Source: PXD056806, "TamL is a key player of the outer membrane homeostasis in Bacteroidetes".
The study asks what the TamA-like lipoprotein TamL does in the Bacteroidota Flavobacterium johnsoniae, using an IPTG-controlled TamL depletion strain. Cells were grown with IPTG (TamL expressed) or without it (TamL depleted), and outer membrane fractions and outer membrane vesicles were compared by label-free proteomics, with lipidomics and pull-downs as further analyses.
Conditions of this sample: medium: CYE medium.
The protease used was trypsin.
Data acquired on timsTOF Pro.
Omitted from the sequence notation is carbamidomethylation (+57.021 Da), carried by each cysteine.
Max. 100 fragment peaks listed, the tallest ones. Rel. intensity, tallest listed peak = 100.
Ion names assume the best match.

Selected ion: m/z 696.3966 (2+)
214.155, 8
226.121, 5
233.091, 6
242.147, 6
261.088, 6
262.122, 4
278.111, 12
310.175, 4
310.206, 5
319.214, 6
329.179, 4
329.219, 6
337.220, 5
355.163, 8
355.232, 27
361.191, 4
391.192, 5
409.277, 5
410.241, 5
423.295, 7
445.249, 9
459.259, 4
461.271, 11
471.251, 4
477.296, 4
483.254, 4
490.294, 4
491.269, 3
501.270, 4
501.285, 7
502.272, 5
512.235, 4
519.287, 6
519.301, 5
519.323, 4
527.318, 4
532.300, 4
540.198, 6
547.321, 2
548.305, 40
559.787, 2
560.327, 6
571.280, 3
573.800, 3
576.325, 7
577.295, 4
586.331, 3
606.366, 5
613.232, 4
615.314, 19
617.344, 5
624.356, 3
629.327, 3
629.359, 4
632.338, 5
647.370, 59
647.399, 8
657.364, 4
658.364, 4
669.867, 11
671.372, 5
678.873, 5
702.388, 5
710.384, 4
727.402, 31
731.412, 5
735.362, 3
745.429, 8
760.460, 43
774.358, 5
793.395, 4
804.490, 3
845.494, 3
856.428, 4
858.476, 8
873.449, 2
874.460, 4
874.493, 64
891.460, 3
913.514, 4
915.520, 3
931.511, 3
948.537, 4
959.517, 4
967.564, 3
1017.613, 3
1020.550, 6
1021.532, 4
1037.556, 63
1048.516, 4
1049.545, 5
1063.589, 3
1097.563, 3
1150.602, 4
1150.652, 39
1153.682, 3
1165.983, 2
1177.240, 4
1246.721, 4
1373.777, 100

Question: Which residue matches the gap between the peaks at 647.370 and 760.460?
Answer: A gap of 113.090 fits leucine or isoleucine (L/I), residue mass 113.084.

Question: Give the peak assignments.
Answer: 461.271 y4, 548.305 y5, 647.370 y6, 760.460 y7, 874.493 y8, 1037.556 y9, 519.287 y9²⁺, 1150.652 y10, 242.147 b2, 355.232 b3, 632.338 b5, 745.429 b6, 931.511 b8, 329.219 y3-H2O, 629.359 y6-H2O, 1020.550 y9-NH3, 1246.721 y11-NH3, 337.220 b3-H2O, 501.270 b4-NH3, 615.314 b5-NH3, 727.402 b6-H2O, 913.514 b8-H2O, 214.155 a2, 278.111 int. YN

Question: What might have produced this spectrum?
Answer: QLLYNLVSNSLK [99%]

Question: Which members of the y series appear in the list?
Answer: y4, y5, y6, y7, y8, y9 and y10.

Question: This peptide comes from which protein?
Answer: histidine kinase (SAMN05444388_102406, A0A1M5J6Y5), residues 1222 to 1233.

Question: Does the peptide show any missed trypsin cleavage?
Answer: Count: 0.